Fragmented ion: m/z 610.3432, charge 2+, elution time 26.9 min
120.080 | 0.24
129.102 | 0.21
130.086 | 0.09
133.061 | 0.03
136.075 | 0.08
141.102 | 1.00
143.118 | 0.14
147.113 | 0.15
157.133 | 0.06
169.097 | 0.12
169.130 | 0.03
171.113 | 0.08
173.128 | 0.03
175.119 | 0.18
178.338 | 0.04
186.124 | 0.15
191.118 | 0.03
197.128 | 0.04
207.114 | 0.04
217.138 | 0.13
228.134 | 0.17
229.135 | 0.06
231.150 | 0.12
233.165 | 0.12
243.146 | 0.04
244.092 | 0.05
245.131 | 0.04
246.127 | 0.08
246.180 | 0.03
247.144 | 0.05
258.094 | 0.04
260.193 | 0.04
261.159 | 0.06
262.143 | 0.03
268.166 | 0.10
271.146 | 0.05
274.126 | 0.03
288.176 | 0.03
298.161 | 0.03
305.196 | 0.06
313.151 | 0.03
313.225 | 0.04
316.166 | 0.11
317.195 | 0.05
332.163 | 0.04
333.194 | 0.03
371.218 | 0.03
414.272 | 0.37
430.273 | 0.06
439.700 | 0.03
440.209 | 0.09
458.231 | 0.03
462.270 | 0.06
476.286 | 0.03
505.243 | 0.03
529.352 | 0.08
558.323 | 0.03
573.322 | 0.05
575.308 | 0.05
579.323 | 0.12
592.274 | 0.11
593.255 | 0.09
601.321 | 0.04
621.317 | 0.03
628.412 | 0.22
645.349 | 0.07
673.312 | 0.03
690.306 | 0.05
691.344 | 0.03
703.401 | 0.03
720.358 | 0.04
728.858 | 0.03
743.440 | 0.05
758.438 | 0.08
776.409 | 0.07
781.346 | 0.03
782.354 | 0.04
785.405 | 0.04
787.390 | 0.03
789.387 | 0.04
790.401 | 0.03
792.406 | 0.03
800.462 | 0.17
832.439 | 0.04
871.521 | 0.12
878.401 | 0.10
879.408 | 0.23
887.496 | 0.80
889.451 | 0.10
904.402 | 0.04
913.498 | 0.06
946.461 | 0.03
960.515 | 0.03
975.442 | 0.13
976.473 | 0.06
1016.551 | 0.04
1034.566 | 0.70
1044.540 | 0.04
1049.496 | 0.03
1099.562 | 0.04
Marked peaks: 120.080: immonium F | 175.119: y1 | 305.196: a2 | 316.166: b2-NH3 | 317.195: y3 | 333.194: b2 | 430.273: y4 | 529.352: y5 | 592.274: b5 | 628.412: y6 | 691.344: b6 | 743.440: y7 | 790.401: b7 | 800.462: y8 | 887.496: y9 | 1016.551: y10-H2O | 1034.566: y10
Candidate: K[+57.0215]FSGDVVLAAR
Assignment confidence: 85%
Elemental formula: C54H90N16O16; Theoretical neutral mass: 1218.6721 Da; Error: -0.2 ppm; Explained intensity: 31%; Cleavages seen: 9 of 10; Protein match: Carbonyl reductase [NADPH] 1 (Cbr1, P48758); Protein's organism: Mus musculus; Stretches of unproven order: none

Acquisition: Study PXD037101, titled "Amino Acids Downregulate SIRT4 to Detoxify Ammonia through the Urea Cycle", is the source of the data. The sample originates from Mus musculus. The study asks how amino acids regulate ammonia removal and shows that SIRT4 removes lysine carbamylation from ornithine transcarbamylase (OTC K307) to inactivate it. These two runs are carbamyl-lysine-enriched peptide analyses of mouse liver, used to screen for carbamylated proteins. Sample details: material: liver; extract: carbamyl-lysine peptide immunoenrichment. The enzyme used for digestion was trypsin. Recorded with HCD fragmentation (instrument: Orbitrap Fusion Lumos).